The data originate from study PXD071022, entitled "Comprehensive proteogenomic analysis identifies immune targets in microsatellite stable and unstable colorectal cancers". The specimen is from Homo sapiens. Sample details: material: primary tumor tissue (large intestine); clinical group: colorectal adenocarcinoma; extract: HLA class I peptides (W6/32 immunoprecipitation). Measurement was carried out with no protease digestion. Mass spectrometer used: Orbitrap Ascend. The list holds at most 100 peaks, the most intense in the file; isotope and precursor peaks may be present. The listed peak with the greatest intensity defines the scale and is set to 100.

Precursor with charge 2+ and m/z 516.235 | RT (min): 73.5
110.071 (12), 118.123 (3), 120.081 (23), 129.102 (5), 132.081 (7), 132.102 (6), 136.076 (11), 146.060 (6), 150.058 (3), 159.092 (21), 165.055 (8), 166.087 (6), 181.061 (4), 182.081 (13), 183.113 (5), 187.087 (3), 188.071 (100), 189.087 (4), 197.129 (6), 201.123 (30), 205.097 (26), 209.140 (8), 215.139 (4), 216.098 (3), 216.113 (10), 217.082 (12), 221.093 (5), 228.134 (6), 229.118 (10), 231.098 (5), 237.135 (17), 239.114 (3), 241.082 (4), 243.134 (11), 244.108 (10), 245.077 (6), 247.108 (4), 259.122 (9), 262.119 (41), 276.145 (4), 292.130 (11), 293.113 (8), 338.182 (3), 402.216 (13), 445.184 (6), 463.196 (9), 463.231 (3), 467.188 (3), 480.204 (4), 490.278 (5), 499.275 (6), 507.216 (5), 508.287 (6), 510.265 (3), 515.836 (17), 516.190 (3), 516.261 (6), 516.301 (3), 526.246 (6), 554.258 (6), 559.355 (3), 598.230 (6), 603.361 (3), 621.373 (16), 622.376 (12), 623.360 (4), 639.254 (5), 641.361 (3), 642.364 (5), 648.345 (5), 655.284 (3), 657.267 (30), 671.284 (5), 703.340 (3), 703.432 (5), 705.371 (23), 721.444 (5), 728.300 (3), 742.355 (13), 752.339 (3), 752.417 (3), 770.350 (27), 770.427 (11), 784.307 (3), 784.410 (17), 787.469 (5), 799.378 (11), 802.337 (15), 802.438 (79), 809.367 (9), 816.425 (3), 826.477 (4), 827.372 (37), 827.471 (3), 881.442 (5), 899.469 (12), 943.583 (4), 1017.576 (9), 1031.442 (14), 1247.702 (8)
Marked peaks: 110.071: imm H, 159.092: imm W, 187.087: y(1)-H2O, 205.097: y(1), 209.140: a(2), 237.135: b(2), 244.108: y(2)-H2O, 262.119: y(2), 338.182: b(3), 554.258: b(5), 639.254: b(6)-H2O, 657.267: b(6), 742.355: a(7), 752.339: b(7)-H2O, 770.350: b(7), 799.378: a(8), 809.367: b(8)-H2O, 827.372: b(8)
Candidate sequences: {"HVTSECLGW": "99%"}
Chemical formula: C45H66N12O14S; Explained intensity: 27%; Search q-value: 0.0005; Source protein: Desmoplakin (DSP, P15924); Taxon: Homo sapiens; Residues the ladder does not order: H1-V2, S4-E5